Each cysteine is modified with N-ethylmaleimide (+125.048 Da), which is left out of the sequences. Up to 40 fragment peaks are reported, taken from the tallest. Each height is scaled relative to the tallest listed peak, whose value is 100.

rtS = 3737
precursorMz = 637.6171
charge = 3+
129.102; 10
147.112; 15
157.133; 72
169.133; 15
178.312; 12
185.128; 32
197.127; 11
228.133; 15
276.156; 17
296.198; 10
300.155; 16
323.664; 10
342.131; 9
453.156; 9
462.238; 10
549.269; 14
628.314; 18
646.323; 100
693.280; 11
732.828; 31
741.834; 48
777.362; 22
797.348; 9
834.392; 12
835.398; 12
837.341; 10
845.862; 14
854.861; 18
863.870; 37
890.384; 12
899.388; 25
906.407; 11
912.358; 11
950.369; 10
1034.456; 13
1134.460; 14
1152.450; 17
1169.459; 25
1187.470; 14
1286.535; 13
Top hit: LADEPVVEQEMPSWEK with an aluminium ion in place of three protons (+23.958 Da) (unlocalised) [90%]
Precursor neutral mass: 1909.829 Da
Ions assigned: y1-H2O (129.102) | y1 (147.112) | a2 (157.133) | PV-CO internal (169.133) | b2 (185.128) | PV internal (197.127) | y2 (276.156) | PVV internal (296.198) | b3 (300.155) | y5++ (323.664) | DEP internal (342.131) | y3 (462.238) | y4 (549.269) | y5-H2O (628.314) | y5 (646.323) | y12-H2O++ (732.828) | y12++ (741.834) | y6 (777.362) | y13-H2O++ (797.348) | y14-H2O++ (854.861) | y14++ (863.870) | y15-H2O++ (890.384) | y15++ (899.388) | y7 (906.407) | y8 (1034.456) | y9-H2O (1169.459) | y9 (1187.470) | y10 (1286.535)

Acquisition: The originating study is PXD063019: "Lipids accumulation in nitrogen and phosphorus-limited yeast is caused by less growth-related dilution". Species listed for the study: Yarrowia lipolytica and Rhodotorula toruloides. Recorded for this sample: strain: IFO0880; material: cells; method: label-free data-dependent acquisition, Orbitrap Fusion Lumos. The digestion used trypsin. Precursor fragmentation: HCD.